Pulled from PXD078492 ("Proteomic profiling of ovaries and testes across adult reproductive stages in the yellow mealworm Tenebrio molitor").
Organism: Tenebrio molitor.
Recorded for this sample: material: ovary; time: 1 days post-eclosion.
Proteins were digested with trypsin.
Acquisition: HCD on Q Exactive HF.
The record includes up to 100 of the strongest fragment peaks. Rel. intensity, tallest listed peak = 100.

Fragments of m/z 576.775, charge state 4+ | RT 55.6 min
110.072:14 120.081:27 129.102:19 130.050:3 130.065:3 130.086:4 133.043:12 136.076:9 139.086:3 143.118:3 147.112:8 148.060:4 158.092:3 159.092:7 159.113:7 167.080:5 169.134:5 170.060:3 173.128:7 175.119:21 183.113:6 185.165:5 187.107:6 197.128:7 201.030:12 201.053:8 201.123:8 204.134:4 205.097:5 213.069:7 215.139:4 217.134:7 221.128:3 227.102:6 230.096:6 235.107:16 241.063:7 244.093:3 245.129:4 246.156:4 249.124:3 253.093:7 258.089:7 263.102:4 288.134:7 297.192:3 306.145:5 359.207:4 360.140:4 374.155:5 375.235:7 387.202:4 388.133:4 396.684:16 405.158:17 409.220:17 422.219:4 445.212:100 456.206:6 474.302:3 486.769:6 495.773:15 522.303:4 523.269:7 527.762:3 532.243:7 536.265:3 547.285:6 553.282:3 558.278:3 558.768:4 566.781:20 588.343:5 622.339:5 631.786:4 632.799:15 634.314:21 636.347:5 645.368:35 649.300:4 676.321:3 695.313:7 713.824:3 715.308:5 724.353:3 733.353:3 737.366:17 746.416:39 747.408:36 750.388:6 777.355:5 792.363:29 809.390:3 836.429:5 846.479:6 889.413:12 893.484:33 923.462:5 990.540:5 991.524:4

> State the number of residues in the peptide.
The peptide has 19 residues.

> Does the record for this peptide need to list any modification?
No, there is none to report.

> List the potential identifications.
  WTHKPFAADQDEQNNIYAR | 99%

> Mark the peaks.
  110.072 imm(H)
  120.081 imm(F)
  136.076 imm(Y)
  158.092 y1-NH3
  159.092 imm(W)
  175.119 y1
  246.156 y2
  288.134 b2
  409.220 y3
  522.303 y4
  527.762 b9++
  536.265 b4-NH3
  553.282 b4
  636.347 y5
  649.300 b11++
  713.824 b12++
  750.388 y6
Probable second peptide in the scan: HDLSGNGKPVSGDISVDVTSTSK (4+, m/z 575.79): y1 147.112, b2 253.093, y5 523.269, y6 622.339, y7 737.366, b8 809.390, y9 923.462